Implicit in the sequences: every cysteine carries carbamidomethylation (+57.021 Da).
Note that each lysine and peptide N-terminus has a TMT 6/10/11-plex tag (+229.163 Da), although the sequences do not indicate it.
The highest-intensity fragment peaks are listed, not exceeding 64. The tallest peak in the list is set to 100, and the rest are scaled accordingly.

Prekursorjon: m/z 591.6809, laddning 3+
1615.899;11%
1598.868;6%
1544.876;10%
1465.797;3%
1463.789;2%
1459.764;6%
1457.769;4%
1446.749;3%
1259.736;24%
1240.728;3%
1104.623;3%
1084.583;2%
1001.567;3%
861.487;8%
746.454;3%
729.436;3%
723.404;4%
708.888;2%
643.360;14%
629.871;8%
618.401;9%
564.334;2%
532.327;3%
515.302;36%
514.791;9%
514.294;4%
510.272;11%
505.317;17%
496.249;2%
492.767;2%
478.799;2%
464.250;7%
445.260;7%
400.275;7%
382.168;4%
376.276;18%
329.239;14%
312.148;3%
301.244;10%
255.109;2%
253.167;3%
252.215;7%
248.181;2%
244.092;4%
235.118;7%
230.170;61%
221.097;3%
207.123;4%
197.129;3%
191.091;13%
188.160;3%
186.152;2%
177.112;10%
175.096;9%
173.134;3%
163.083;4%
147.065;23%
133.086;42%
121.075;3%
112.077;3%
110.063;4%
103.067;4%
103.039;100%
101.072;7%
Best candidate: VADQLRDQLEK (prob. 0.99)
PTMs: only the fixed ones | Molecular formula: C71[13C]8H135N19[15N]2O24 | Backbone bonds with an ion: 9 of 10 | Source protein: Myosin-14 (MYH14, Q7Z406) | Species: Homo sapiens | Residues whose order the peaks leave open: L5-R6
Identified fragments: imm(Q) 101.07, intact tag 230.17, a1 301.24, b1 329.24, y1 376.28, b2 400.28, y2 505.32, b7++ 514.29, b3 515.30, y3 618.40, y8++ 629.87, b4 643.36, y4-NH3 729.44, y4 746.45, y5 861.49, y8-H2O 1240.73

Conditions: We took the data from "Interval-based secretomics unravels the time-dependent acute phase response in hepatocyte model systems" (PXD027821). The sample comes from Homo sapiens. Experimental condition: material: secretome (cell culture supernatant). The digest was prepared with trypsin. The spectra were recorded on Q Exactive.